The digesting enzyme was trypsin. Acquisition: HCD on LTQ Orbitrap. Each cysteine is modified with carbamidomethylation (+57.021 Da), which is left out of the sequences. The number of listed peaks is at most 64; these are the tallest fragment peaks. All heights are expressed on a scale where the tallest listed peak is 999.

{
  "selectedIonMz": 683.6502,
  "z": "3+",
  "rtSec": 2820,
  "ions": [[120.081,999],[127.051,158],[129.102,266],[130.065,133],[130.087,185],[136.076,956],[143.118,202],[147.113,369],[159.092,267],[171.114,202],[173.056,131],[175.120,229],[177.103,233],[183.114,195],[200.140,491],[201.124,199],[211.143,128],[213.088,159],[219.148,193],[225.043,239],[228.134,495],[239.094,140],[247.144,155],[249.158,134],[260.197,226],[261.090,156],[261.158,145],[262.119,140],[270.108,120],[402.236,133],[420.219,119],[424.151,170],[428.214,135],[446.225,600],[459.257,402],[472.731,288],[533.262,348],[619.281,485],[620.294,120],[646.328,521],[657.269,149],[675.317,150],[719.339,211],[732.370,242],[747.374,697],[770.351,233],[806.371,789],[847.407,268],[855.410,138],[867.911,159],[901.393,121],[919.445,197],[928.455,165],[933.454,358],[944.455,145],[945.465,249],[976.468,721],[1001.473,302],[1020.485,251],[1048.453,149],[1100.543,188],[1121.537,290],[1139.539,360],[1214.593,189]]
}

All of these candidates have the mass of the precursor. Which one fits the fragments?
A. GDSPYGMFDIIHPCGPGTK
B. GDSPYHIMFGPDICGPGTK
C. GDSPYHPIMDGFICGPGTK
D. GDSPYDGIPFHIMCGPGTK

GDSPYHIMFGPDICGPGTK (B). Matches (b and y ions) = 6 for A, 14 for B, 8 for C and 6 for D.

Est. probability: 99%
Interpreted peaks:
F immonium: 120.08
Y immonium: 136.08
y6: 619.28
y5: 459.26
y1: 147.11
y10: 1001.47
y9 2+: 472.73
y8: 847.41
y1-H2O: 129.10
y7: 732.37
b7: 770.35
y1-NH3: 130.09
b9: 1048.45
b6: 657.27
y9: 944.46
y4: 402.24
b2: 173.06
b8: 901.39
internal GPD: 270.11